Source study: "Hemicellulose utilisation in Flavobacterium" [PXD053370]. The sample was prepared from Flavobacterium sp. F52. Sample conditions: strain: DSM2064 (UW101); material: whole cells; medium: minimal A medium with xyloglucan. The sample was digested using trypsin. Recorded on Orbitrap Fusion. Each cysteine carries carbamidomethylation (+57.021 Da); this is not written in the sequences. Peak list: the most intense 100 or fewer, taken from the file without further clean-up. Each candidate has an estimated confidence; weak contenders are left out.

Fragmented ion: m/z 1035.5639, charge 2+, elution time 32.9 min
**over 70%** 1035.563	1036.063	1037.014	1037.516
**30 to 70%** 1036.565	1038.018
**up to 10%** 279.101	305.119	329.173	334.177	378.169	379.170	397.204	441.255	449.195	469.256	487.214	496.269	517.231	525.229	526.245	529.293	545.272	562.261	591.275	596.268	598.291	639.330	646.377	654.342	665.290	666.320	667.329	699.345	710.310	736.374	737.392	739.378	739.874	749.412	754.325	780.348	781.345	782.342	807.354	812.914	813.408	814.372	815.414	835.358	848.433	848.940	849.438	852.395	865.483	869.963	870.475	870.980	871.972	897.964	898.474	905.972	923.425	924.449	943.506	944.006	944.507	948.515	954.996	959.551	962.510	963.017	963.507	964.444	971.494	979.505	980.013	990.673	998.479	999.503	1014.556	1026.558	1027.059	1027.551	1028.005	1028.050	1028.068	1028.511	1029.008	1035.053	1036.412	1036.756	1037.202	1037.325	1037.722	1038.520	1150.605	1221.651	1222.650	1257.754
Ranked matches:
  AIFHETDALIANKVDTALK [99%]
PTMs: none
Chemical formula: C93H152N24O29
Calculated mass: 2069.1157 Da
Intensity explained: 48%
Bonds covered: 10 of 18
Measured neutral mass: 2069.113 Da
Order taken from the database: A1-I2, A8-I10, A11-K13, V14-A17
Peak annotations:
- 646.377: y6
- 959.551: y9
- 869.963: y16++
- 943.506: y17++
- 469.256: b4
- 598.291: b5
- 699.345: b6
- 814.372: b7
- 905.972: b17++
- 962.510: b18++
- 529.293: y5-H2O
- 1026.558: precursor-H2O++
- 1027.059: precursor-NH3++
- 1035.563: precursor++
- 944.006: y17++ isotope
- 944.507: y17++ 2nd isotope
- 963.017: b18++ isotope
- 1036.063: precursor++ isotope
- 1036.565: precursor++ 2nd isotope